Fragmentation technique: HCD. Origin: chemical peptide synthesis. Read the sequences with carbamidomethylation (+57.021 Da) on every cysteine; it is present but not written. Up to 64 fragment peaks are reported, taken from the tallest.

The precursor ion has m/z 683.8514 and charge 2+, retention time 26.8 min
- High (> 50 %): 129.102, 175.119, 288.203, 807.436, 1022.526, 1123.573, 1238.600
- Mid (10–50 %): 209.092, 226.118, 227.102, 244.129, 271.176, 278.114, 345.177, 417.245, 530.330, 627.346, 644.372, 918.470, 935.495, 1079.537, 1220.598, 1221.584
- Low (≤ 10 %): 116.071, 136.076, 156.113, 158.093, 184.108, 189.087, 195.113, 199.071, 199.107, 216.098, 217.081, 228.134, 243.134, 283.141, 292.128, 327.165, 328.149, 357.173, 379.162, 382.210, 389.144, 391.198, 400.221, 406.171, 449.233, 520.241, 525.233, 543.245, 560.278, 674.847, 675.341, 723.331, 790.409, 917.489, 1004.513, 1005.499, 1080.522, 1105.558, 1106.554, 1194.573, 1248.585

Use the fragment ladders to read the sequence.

The uncharged mass of the precursor at m/z 683.8514 (2+) is 1365.688 Da.

With water plus a proton (19.018) as the starting point, the y ladder from the C-terminus reads:
y1 175.119: +156.101 = R
y2 288.203: +113.084 = L/I
y3 417.245: +129.042 = E
y4 530.330: +113.085 = L/I
y5 644.372: +114.042 = N
y6 807.436: +163.064 = Y
y7 935.495: +128.059 = Q
y8 1022.526: +87.031 = S
y9 1123.573: +101.047 = T
y10 1238.600: +115.027 = D
From the final y ion to the full peptide (MH+): 128.10 = K

The b series goes from the N-terminus, and its starting value is a proton (1.007):
b2 244.129: +243.122 = a gap that fits D + K, or R + S (order open)
b3 345.177: +101.048 = T
b? 723.331: +378.154 = a gap, left open

The matched sequence, KDTSQYNLEIR, has a theoretical mass of 1365.689 Da. These steps cannot tell L from I.

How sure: very strong
Peak labels:
175.119	y1
288.203	y2
417.245	y3
530.330	y4
644.372	y5
807.436	y6
935.495	y7
1022.526	y8
1123.573	y9
1238.600	y10
244.129	b2
345.177	b3
723.331	b6
158.093	y1-NH3
271.176	y2-NH3
400.221	y3-NH3
627.346	y5-NH3
790.409	y6-NH3
917.489	y7-H2O
918.470	y7-NH3
1004.513	y8-H2O
1005.499	y8-NH3
1105.558	y9-H2O
1106.554	y9-NH3
1220.598	y10-H2O
1221.584	y10-NH3
226.118	b2-H2O
227.102	b2-NH3
327.165	b3-H2O
328.149	b3-NH3
543.245	b5-NH3
674.847	precursor-H2O++
675.341	precursor-NH3++
189.087	TS internal
199.071	DT-H2O internal
216.098	SQ internal
217.081	DT internal
228.134	NL internal
243.134	LE internal
278.114	YN internal
292.128	QY internal
379.162	SQY internal
391.198	YNL internal
406.171	QYN internal
520.241	YNLE internal
136.076	immonium Y